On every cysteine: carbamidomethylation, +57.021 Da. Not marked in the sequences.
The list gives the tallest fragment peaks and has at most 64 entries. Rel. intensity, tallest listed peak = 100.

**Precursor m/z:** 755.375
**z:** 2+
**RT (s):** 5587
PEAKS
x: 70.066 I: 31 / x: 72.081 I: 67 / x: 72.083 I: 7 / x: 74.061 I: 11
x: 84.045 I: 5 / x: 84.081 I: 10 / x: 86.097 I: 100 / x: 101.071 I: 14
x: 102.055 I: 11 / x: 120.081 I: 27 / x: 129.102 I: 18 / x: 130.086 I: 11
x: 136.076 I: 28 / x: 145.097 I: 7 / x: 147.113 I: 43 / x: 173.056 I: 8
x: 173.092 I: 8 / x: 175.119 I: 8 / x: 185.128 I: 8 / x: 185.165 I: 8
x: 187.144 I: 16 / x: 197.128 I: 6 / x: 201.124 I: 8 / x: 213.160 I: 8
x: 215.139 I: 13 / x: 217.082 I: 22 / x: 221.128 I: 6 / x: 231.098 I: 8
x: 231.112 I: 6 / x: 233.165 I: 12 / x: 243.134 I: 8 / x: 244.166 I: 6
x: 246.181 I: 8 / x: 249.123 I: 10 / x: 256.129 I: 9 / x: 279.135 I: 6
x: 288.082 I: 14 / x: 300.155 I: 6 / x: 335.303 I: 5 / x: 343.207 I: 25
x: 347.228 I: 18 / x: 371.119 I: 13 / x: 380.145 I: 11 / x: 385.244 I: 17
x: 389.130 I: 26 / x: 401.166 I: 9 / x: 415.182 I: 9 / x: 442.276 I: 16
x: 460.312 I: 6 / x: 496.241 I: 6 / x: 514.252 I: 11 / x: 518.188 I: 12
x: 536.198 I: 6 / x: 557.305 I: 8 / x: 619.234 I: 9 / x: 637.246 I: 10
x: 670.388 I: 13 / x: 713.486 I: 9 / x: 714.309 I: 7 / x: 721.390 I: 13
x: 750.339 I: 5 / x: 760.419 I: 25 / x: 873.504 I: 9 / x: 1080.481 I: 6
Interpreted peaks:
| m/z | ion |
|---|---|
| 86.097 | imm. L/I |
| 72.081 | imm. V |
| 147.113 | y1 |
| 120.081 | imm. F |
| 389.130 | b4 |
| 760.419 | y7 |
| 217.082 | internal-DT |
| 347.228 | y3 |
| 129.102 | y1-H2O |
| 187.144 | internal-TL-CO |
| 288.082 | b3 |
| 101.071 | imm. Q |
| 371.119 | b4-H2O |
| 215.139 | internal-TL |
| 518.188 | b5-H2O |
| 130.086 | y1-NH3 |
| 74.061 | imm. T |
| 84.081 | imm. K-NH3 |
| 637.246 | b6 |
| 249.123 | internal-TF |
| 619.234 | b6-H2O |
| 873.504 | y8 |
| 201.124 | internal-TV |
| 173.056 | b2 |
| 246.181 | y2 |
| 221.128 | internal-TF-CO |
| 231.112 | internal-TF-H2O |
| 197.128 | internal-TL-H2O |
| 536.198 | b5 |
| 460.312 | y4 |
| 84.045 | imm. Q-NH3 |
Top hit: DGDTFTLGQDITVK (99%)
Modifications: none
Theoretical neutral mass: 1508.7359 Da
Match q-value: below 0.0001
Source protein: hydroxyacylglutathione hydrolase (CNAG_01128, J9VL99)
Location: 114-127
Order not shown by the fragments: D1-G2, G8-D10

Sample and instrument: Taxonomy: Cryptococcus neoformans VNI. Sample conditions: strain: clinical isolate 2807 (VNI); material: cytoplasmic protein extract of yeast cells; medium: minimal medium. Proteolysis was carried out with trypsin. Instrument: Q Exactive HF.